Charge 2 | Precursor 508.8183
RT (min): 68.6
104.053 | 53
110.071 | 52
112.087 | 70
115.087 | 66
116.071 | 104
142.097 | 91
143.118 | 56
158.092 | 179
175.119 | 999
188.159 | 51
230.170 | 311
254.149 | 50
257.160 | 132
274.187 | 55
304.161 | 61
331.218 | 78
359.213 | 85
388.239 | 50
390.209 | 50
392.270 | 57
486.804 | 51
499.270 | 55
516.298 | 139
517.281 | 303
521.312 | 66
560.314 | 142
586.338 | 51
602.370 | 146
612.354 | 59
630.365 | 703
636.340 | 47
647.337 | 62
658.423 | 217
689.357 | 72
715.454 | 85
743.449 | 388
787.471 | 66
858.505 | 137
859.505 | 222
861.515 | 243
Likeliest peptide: [TMT6plex]-EGTLIVR [almost certain, 98%]
PTMs: a TMT 6/10/11-plex tag on the N-terminus; Precursor mass error: -0.8 ppm; Intensity explained: 66%; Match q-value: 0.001
Ions assigned: 112.087 is imm. R-NH3 | 158.092 is y1-NH3 | 175.119 is y1 | 230.170 is whole tag | 257.160 is y2-NH3 | 274.187 is y2 | 331.218 is a1 | 359.213 is b1 | 388.239 is a2 | 499.270 is b3-H2O | 517.281 is b3 | 602.370 is a4 | 612.354 is b4-H2O | 630.365 is b4 | 658.423 is y6 | 715.454 is a5 | 743.449 is b5

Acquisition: Sample from Mus musculus. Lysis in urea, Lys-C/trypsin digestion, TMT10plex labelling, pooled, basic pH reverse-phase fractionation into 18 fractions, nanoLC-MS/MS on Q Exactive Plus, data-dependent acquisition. Protease used: trypsin. Fragmented using HCD.